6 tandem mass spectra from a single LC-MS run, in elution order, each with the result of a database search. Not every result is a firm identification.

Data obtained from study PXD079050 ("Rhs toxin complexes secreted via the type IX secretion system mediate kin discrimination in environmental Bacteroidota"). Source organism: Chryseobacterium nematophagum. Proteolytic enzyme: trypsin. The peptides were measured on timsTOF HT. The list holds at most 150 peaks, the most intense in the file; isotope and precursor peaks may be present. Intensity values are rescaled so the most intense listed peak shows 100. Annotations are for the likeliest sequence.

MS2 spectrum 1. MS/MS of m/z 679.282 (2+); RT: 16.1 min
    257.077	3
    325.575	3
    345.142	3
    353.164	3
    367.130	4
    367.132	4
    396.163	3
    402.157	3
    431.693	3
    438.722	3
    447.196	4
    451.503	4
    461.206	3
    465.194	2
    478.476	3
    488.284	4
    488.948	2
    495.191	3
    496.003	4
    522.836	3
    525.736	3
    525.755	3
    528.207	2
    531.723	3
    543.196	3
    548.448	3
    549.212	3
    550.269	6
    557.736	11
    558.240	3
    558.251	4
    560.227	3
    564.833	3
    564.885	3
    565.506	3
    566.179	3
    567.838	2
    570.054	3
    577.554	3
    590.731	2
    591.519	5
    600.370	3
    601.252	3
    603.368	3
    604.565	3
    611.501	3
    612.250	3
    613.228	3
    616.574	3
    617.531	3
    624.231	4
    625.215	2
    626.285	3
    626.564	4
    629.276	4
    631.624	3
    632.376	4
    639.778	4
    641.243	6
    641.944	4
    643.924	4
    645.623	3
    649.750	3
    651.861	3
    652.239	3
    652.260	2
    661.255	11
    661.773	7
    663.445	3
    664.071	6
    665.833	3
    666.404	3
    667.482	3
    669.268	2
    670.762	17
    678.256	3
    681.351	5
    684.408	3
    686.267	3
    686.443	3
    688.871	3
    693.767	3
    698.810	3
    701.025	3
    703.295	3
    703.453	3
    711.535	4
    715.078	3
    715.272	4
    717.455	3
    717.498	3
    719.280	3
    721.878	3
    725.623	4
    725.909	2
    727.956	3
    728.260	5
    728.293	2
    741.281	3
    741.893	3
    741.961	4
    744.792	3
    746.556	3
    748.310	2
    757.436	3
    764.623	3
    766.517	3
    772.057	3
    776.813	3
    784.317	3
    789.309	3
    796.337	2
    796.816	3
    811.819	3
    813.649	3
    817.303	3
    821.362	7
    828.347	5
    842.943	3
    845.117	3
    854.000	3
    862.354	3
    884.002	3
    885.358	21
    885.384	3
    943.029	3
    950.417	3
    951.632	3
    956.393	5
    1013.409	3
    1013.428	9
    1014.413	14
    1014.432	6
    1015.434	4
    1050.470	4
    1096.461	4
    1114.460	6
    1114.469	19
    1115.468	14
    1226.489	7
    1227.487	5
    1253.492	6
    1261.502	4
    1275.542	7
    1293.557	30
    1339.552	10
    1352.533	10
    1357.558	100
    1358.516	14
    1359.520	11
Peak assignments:
- 550.269: y4
- 828.347: y6
- 885.358: y7
- 956.393: y8
- 1013.428: y9
- 1114.469: y10
- 557.736: y10^2+
- 345.142: b3
- 402.157: b4
- 661.255: b7
- 821.362: y7-CH4SO
- 1050.470: y10-CH4SO
- 1096.461: y10-H2O
- 525.736: y10-CH4SO^2+
- 1226.489: y11-NH3
- 670.762: precursor-NH3^2+
- 1357.558: precursor
- 558.240: y10^2+ iso1
- 1014.432: y9 iso1
- 1015.434: y9 iso2
- 1115.468: y10 iso1
- 1227.487: y11-NH3 iso1
Sequences that fit:
1. NQ(deam)TGAGMM(ox)DC(cam)KK (uncertain, 60%)
2. N(deam)QTGAGMM(ox)DC(cam)KK (outside chance, 30%)
3. N(deam)QTGAGM(ox)MDC(cam)KK (outside chance, 5%)
Same sequence; the site is what is uncertain.
Organism: Chryseobacterium nematophagum

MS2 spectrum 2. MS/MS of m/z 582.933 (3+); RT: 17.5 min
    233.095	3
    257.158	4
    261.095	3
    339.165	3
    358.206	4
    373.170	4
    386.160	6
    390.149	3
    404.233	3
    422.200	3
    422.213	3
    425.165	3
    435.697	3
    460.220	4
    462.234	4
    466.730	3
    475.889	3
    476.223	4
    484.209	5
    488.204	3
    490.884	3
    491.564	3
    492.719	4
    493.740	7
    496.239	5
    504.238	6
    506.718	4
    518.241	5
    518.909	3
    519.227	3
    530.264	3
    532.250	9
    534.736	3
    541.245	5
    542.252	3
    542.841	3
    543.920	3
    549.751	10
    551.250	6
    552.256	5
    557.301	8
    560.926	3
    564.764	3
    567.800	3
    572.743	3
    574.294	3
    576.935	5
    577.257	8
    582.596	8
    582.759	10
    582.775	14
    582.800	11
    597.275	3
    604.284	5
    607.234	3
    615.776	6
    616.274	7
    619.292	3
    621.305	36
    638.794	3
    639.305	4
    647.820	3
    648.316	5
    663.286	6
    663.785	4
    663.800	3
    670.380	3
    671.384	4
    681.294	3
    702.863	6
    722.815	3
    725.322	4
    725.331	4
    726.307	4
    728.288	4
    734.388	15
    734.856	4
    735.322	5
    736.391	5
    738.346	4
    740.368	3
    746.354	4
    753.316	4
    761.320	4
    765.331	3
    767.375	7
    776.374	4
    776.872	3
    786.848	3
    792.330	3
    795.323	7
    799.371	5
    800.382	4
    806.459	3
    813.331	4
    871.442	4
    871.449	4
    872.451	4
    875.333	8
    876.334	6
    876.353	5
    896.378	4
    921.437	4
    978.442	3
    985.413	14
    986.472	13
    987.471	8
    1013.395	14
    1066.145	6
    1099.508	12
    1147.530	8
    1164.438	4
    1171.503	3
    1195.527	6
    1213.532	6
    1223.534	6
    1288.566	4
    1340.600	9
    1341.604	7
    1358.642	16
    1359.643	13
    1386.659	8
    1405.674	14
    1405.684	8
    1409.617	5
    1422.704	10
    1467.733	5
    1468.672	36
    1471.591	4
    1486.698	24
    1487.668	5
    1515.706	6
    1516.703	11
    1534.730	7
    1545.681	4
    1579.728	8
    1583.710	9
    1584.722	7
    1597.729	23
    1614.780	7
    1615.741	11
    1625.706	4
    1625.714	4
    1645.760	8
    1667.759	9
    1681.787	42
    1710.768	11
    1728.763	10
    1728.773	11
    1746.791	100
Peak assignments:
- 422.213: y3
- 621.305: y5
- 734.388: y6
- 871.442: y7
- 986.472: y8
- 493.740: y8^2+
- 551.250: y9^2+
- 615.776: y10^2+
- 1358.642: y11
- 1486.698: y12
- 496.239: y12^3+
- 1615.741: y13
- 261.095: b2
- 761.320: b6
- 876.353: b7
- 1013.395: b8
- 663.286: b11^2+
- 358.206: y3-CH4SO
- 557.301: y5-CH4SO
- 604.284: y5-NH3
- 1213.532: y10-NH3
- 1422.704: y12-CH4SO
- 1468.672: y12-H2O
- 734.856: y12-H2O^2+
- 1597.729: y13-H2O
- 799.371: y13-H2O^2+
- 792.330: b13-NH3^2+
- 233.095: a2
- 576.935: precursor-H2O^3+
- 577.257: precursor-NH3^3+
- 1746.791: precursor
- 373.170: KED internal
- 460.220: LAQM(ox) internal
- 616.274: y10^2+ iso1
- 663.785: b11^2+ iso1
- 872.451: y7 iso1
- 987.471: y8 iso1
- 1359.643: y11 iso1
Sequences that fit:
1. MQ(deam)QKEDDHLAQM(ox)QK (probable, 90%)
2. MQQ(deam)KEDDHLAQM(ox)QK (outside chance, 10%)
Same sequence; the site is what is uncertain.
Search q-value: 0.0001

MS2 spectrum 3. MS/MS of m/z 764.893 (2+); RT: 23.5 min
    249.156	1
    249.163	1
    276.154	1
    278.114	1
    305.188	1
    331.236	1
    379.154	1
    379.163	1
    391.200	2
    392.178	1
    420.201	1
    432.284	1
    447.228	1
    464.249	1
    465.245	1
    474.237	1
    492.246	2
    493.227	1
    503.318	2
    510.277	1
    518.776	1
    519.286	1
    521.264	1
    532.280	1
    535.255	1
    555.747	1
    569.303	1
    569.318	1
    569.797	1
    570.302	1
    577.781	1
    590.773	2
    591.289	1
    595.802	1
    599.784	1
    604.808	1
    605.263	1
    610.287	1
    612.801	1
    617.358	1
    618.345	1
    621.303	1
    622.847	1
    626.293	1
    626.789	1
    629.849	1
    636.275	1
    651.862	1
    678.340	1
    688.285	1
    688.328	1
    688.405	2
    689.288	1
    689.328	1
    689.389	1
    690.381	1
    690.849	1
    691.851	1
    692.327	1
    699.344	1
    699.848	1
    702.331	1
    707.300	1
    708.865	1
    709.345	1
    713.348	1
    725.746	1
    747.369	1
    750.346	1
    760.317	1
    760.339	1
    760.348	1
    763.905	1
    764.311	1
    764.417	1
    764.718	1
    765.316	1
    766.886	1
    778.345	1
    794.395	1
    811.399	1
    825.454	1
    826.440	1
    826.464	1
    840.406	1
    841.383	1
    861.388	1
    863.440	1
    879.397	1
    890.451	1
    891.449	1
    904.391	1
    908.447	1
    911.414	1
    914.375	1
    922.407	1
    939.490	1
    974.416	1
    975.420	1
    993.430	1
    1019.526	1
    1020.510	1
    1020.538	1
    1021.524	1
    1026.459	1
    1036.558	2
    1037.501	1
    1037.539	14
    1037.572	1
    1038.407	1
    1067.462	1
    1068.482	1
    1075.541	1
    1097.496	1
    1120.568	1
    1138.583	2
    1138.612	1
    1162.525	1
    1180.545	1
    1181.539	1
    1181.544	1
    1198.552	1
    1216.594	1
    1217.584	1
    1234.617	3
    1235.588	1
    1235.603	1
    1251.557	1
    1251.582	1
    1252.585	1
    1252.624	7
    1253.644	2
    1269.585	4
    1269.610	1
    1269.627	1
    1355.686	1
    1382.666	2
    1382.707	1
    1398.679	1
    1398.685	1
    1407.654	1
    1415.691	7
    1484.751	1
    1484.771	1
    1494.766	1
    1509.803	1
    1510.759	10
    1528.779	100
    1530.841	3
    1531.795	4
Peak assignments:
- 331.236: y3
- 432.284: y4
- 503.318: y5
- 618.345: y6
- 689.389: y7
- 826.440: y8
- 1037.539: y10
- 1138.583: y11
- 569.797: y11^2+
- 1252.624: y12
- 1415.691: y13
- 391.200: b3
- 492.246: b4
- 840.406: b7
- 1026.459: b9
- 1097.496: b10
- 1198.552: b11
- 599.784: b11^2+
- 1269.585: b12
- 1382.666: b13
- 1019.526: y10-H2O
- 1020.510: y10-NH3
- 1120.568: y11-H2O
- 1234.617: y12-H2O
- 1235.603: y12-NH3
- 1398.679: y13-NH3
- 699.344: y13-H2O^2+
- 474.237: b4-H2O
- 1180.545: b11-H2O
- 590.773: b11-H2O^2+
- 1251.582: b12-H2O
- 626.293: b12-H2O^2+
- 626.789: b12-NH3^2+
- 249.156: a2
- 464.249: a4
- 1528.779: precursor
- 379.163: YNT internal
- 420.201: PNHA internal
- 570.302: y11^2+ iso1
- 699.848: y13-H2O^2+ iso1
- 1020.538: y10-H2O iso1
- 1181.544: b11-H2O iso1
- 1252.585: b12-H2O iso1
Sequences that fit:
1. IYNTPNHAN(deam)ATAIK (probable, 95%)
Organism: Chryseobacterium nematophagum

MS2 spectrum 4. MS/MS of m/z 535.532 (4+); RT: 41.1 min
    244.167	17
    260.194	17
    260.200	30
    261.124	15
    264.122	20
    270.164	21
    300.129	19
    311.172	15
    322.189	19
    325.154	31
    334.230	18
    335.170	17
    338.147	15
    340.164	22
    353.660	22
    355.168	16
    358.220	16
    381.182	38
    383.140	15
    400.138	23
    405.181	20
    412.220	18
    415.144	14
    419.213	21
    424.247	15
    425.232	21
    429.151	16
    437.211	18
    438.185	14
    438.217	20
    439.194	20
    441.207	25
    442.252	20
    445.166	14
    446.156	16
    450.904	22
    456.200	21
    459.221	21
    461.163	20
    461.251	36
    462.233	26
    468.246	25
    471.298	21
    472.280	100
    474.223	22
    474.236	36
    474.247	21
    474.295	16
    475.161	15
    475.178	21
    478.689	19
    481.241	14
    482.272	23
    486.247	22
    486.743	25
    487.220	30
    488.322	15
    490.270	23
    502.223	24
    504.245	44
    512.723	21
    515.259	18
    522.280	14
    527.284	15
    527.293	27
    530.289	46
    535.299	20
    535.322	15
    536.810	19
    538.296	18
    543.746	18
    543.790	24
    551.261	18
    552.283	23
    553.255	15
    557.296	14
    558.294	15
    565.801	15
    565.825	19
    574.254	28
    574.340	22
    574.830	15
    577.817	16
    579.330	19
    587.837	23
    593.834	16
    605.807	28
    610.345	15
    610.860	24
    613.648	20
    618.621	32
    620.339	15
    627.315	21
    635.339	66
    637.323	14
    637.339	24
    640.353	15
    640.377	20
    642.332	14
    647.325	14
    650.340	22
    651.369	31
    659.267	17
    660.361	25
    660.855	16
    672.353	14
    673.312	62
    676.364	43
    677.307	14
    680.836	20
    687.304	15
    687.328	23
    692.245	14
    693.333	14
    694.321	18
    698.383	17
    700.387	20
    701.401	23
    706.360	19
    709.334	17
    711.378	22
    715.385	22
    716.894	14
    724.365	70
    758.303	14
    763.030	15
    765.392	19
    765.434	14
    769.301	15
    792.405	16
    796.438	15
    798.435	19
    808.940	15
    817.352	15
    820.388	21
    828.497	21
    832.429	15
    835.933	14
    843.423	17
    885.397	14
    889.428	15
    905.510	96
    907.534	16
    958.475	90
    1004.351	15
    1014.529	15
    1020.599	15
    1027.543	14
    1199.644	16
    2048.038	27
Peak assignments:
- 260.200: y2
- 472.280: y4
- 635.339: y5
- 905.510: y8
- 660.361: y12^2+
- 558.294: b5
- 673.312: b6
- 820.388: b7
- 627.315: b17^3+
- 565.801: y10-NH3^2+
- 651.369: y12-H2O^2+
Sequences that fit:
1. VKENSN(deam)FTAELAAKYPDIK (uncertain, 40%)
2. VKEN(deam)SNFTAELAAKYPDIK (outside chance, 20%)
Same sequence; the site is what is uncertain.

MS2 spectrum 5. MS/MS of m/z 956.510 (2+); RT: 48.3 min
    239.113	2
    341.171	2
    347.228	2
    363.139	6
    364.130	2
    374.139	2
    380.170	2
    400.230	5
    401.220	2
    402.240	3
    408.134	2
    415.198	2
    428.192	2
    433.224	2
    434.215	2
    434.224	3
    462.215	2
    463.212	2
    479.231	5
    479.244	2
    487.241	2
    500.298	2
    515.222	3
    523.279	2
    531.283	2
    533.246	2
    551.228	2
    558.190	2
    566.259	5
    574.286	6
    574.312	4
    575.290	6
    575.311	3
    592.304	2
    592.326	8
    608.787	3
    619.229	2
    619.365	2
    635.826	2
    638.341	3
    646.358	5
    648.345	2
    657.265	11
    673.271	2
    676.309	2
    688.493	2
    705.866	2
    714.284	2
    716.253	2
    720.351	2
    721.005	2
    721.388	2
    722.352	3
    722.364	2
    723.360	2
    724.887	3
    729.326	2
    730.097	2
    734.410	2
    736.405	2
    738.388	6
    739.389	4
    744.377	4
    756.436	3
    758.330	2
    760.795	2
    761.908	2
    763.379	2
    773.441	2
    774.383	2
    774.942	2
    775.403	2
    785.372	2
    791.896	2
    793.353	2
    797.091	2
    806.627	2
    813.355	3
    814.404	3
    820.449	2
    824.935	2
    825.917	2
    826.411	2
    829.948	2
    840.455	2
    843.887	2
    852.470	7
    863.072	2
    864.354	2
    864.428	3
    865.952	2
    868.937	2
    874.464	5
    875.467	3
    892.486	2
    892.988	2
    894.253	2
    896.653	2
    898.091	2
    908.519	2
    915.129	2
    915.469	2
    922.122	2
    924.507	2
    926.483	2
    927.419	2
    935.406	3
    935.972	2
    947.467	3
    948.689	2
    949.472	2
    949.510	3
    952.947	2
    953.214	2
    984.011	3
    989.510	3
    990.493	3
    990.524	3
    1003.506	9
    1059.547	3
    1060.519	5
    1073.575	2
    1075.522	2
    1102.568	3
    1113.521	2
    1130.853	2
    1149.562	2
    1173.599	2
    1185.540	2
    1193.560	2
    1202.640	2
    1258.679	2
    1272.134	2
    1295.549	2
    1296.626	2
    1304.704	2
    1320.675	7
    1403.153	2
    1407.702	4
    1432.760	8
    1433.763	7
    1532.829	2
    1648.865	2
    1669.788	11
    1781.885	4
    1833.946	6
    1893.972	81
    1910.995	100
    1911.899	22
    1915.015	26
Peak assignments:
- 646.358: y6
- 874.464: y8
- 989.510: y9
- 1060.519: y10
- 1173.599: y11
- 1320.675: y12
- 1532.829: y14
- 892.486: y16^2+
- 380.170: b3
- 479.231: b4
- 592.326: b5
- 852.470: b7
- 363.139: b3-NH3
- 462.215: b4-NH3
- 574.312: b5-H2O
- 721.388: b6-H2O
- 722.364: b6-NH3
- 1149.562: b10-H2O
- 1648.865: b15-H2O
- 824.935: b15-H2O^2+
- 575.311: b5-H2O iso1
- 875.467: y8 iso1
- 892.988: y16^2+ iso1
Sequences that fit:
1. QHNVLFIADEVQ(deam)TGIAR (probable, 85%)
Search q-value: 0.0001; Organism: Chryseobacterium nematophagum

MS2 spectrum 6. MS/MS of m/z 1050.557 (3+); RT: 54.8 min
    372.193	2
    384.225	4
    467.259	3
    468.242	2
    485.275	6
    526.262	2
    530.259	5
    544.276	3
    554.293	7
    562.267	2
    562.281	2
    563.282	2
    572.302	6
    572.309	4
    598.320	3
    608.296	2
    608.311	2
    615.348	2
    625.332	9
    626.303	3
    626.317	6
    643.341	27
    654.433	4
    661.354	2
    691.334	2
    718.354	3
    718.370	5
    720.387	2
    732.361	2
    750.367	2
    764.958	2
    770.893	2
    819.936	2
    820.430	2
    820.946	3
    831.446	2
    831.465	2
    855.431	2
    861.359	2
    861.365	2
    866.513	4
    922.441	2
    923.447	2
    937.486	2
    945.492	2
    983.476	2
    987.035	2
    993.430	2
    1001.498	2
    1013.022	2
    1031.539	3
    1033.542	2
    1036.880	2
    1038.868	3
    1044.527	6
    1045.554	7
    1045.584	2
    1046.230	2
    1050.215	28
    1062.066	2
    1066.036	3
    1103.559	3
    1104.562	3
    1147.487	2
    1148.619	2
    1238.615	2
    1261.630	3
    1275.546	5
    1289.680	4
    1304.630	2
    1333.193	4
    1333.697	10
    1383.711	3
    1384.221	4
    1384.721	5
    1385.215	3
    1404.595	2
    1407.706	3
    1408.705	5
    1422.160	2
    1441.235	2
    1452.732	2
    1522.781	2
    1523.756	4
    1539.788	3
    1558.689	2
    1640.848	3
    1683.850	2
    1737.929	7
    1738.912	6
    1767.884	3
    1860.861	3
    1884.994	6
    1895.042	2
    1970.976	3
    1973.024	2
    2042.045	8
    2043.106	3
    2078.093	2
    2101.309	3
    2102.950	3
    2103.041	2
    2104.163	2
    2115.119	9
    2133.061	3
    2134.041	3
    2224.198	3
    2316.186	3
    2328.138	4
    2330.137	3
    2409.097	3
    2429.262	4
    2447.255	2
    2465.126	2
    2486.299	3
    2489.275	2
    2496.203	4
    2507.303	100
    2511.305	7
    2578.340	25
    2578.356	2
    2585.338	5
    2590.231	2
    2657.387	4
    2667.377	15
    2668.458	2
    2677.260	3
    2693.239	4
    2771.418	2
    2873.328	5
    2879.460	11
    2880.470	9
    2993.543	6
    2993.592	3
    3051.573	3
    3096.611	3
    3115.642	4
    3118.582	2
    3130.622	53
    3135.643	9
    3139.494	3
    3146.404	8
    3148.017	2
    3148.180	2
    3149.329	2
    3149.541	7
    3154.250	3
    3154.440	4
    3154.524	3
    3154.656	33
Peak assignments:
- 654.433: y6
- 866.513: y8
- 1895.042: y18
- 1062.066: y20^2+
- 2224.198: y21
- 2507.303: y24
- 2578.340: y25
- 1289.680: y25^2+
- 1333.193: y26^2+
- 1383.711: y27^2+
- 2993.543: y29
- 384.225: b4
- 485.275: b5
- 572.302: b6
- 643.341: b7
- 855.431: b9
- 2496.203: b25
- 2489.275: y24-H2O
- 467.259: b5-H2O
- 468.242: b5-NH3
- 554.293: b6-H2O
- 625.332: b7-H2O
- 626.317: b7-NH3
- 615.348: a7
- 1333.697: y26^2+ iso1
- 1384.221: y27^2+ iso1
- 1384.721: y27^2+ iso2
- 1385.215: y27^2+ iso3
Sequences that fit:
1. VGINTSAPDATLDIVANTADN(deam)TKPDGLLVPR (uncertain, 45%)
2. VGINTSAPDATLDIVAN(deam)TADNTKPDGLLVPR (outside chance, 30%)
Same sequence; the site is what is uncertain.